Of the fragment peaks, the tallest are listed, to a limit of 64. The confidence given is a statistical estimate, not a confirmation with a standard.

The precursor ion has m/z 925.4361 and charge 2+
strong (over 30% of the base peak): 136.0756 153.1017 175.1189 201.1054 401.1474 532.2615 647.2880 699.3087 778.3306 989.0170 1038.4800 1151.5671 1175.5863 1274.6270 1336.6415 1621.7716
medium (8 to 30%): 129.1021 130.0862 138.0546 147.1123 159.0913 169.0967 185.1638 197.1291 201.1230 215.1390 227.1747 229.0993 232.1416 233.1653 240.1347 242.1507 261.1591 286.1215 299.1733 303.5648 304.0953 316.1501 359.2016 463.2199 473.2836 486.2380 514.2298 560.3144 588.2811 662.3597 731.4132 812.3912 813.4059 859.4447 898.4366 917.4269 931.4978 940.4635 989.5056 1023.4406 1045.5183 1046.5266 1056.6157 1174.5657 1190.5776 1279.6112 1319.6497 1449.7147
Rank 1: PMGDLGQIIFMDWNGR, very strong, 99%
Modified residues: none
Chemical formula: C82H124N22O23S2
Mass error: -4.0 ppm
Share of listed intensity explained: 57%
Bond coverage: 12 of 15
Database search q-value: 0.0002
Protein match: NADH dehydrogenase [ubiquinone] 1 alpha subcomplex subunit 9, mitochondrial (NDUFA9, P34943)
Position in protein: 96-111
Taxon: Bos taurus
Order not fixed by the main ion series: P1-M2, I9-F10, W13-N14
What each peak is: 175.12 (y1); 232.14 (y2); 532.26 (y4); 647.29 (y5); 778.33 (y6); 1038.48 (y8); 1151.57 (y9); 1279.61 (y10); 1336.64 (y11); 1449.71 (y12); 1621.77 (y14); 229.10 (b2); 286.12 (b3); 401.15 (b4); 514.23 (b5); 699.31 (b7); 812.39 (b8); 201.11 (a2); 486.24 (a5); 227.17 (internal II); 233.17 (internal IF-CO); 242.15 (internal QI); 261.16 (internal IF); 304.10 (internal MGD); 159.09 (imm W)

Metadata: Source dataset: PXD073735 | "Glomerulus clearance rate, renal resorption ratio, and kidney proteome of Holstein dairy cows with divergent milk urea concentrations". Species of origin: Bos taurus. Sample conditions: strain: German Holstein; material: kidney cortex and medulla; medium: total mixed ration, 15% crude protein. Proteins were subjected to digestion with trypsin. Source instrument: Q Exactive HF.